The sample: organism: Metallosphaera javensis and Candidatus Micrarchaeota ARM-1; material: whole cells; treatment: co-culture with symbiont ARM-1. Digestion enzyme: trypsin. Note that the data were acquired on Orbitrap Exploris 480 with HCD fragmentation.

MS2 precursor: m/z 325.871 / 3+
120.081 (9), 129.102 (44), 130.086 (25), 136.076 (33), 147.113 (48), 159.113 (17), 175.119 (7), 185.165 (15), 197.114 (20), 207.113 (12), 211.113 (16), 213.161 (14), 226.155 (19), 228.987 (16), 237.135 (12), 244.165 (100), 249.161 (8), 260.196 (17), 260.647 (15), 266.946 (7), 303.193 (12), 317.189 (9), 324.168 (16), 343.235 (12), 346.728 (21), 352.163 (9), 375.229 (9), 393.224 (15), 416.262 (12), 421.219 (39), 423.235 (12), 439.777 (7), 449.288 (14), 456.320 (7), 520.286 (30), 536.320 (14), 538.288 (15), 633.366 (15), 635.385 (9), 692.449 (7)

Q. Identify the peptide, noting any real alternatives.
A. PSVHVLVPK (prob. 0.99)

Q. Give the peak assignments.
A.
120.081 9 unassigned
129.102 44 y1-H2O
130.086 25 y1-NH3
136.076 33 unassigned
147.113 48 y1
159.113 17 unassigned
175.119 7 unassigned
185.165 15 int. VL-CO
197.114 20 unassigned
207.113 12 unassigned
211.113 16 b4++
213.161 14 int. VL
226.155 19 y2-H2O
228.987 16 unassigned
237.135 12 int. VH
244.165 100 y2
249.161 8 unassigned
260.196 17 unassigned
260.647 15 b5++
266.946 7 unassigned
303.193 12 unassigned
317.189 9 b6++
324.168 16 int. SVH
343.235 12 y3
346.728 21 y6++
352.163 9 unassigned
375.229 9 unassigned
393.224 15 a4
416.262 12 unassigned
421.219 39 b4
423.235 12 int. SVHV
439.777 7 y8++
449.288 14 int. VHVL
456.320 7 y4
520.286 30 b5
536.320 14 unassigned
538.288 15 unassigned
633.366 15 b6
635.385 9 unassigned
692.449 7 y6

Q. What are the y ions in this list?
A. y1, y2, y3, y4, y6 and y8.

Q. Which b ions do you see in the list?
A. b4, b5 and b6.

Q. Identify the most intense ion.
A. What appears at m/z 244.165 is y2, namely the last 2 residues (PK), charge 1+.

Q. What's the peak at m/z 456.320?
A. The annotation at m/z 456.320 is y4, which stands for the last 4 residues (LVPK), charge 1+.